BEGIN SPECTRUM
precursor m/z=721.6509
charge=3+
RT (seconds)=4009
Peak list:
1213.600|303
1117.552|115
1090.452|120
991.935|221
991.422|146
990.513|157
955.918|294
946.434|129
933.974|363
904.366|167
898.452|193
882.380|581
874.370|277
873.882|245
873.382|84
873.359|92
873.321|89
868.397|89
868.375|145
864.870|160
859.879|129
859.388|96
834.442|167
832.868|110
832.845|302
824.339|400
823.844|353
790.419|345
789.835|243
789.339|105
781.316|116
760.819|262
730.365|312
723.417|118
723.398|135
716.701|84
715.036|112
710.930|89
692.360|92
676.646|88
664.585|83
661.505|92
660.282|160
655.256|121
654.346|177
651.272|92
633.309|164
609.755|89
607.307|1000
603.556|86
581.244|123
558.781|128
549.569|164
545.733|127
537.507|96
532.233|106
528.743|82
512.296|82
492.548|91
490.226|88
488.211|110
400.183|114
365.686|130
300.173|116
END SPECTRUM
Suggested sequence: DGAHHGPTMWAGTNSGSVFAY
Conf.: confident
PTMs: none
Elemental formula: C95H131N27O30S
Monoisotopic mass: 2161.9276 Da
Precursor error: +1.5 ppm
Share of listed intensity explained: 33%
Backbone bonds with an ion: 11 of 20
Organism: Homo sapiens
Observed mass: 2161.931 Da
Termini: one end was not made by the enzyme
Order not shown by the fragments: D1-M9, N14-S15
What each peak is:
* 400.18 = y3
* 545.73 = b10(2+)
* 581.24 = b11(2+)
* 609.76 = b12(2+)
* 651.27 = b13-18(2+)
* 660.28 = b13(2+)
* 760.82 = b15(2+)
* 789.34 = b16(2+)
* 823.84 = b17-18(2+)
* 824.34 = b17-17(2+)
* 832.85 = b17(2+)
* 873.38 = b18-18(2+)
* 873.88 = b18-17(2+)
* 882.38 = b18(2+)
* 904.37 = b9
* 955.92 = b19(2+)
* 991.42 = b20(2+)
* 1090.45 = b10

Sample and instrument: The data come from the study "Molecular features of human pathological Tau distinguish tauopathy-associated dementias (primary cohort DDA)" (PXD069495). The sample was obtained from Homo sapiens. Experimental condition: material: cerebral cortex; clinical group: chronic traumatic encephalopathy; extract: sarkosyl-insoluble fraction. The enzyme used for digestion was trypsin. Mass spectrometer used: timsTOF Pro.